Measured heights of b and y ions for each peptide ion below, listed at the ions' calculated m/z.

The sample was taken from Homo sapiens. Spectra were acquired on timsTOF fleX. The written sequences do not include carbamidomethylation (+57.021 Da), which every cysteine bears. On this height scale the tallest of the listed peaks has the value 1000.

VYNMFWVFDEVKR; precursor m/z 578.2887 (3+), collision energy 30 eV
613.322 (200) "y9^2"; 793.420 (460) "y6"; 817.395 (1000) "y12^2";
892.489 (740) "y7"; 1078.568 (520) "y8"; 1225.636 (800) "y9"

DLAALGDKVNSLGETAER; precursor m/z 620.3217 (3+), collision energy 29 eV
688.344 (387) "y13^2"; 815.923 (1000) "y16^2"; 862.427 (742) "y8";
883.488 (581) "b9"; 976.469 (484) "y9"; 997.531 (161) "b10";
1075.538 (693) "y10"; 1084.563 (177) "b11"

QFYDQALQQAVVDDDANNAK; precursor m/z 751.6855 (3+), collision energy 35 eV
554.225 (472) "b4"; 632.300 (567) "y6"; 682.283 (197) "b5";
747.327 (220) "y7"; 750.868 (425) "y14^2"; 753.320 (394) "b6";
862.354 (386) "y8"; 866.404 (205) "b7"; 961.422 (1000) "y9";
994.463 (339) "b8"; 1060.491 (559) "y10"; 1131.528 (299) "y11"

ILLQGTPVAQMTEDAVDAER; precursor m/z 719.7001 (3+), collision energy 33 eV
660.331 (534) "y6"; 822.508 (548) "b8"; 893.545 (1000) "b9";
904.401 (137) "y8"; 1005.448 (521) "y9"; 1021.604 (343) "b10";
1136.489 (384) "y10"

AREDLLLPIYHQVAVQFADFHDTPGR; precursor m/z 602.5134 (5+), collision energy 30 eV
698.383 (428) "b6"; 829.395 (614) "y7"; 908.520 (171) "b8";
912.942 (514) "y16^2"; 944.422 (729) "y8"; 994.474 (386) "y17^2";
1015.459 (443) "y9"; 1021.604 (1000) "b9"; 1099.542 (957) "y19^2"

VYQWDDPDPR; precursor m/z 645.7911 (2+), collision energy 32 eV
714.305 (134) "y6"; 900.385 (259) "y7"; 904.384 (473) "b7";
1019.411 (741) "b8"; 1028.443 (1000) "y8"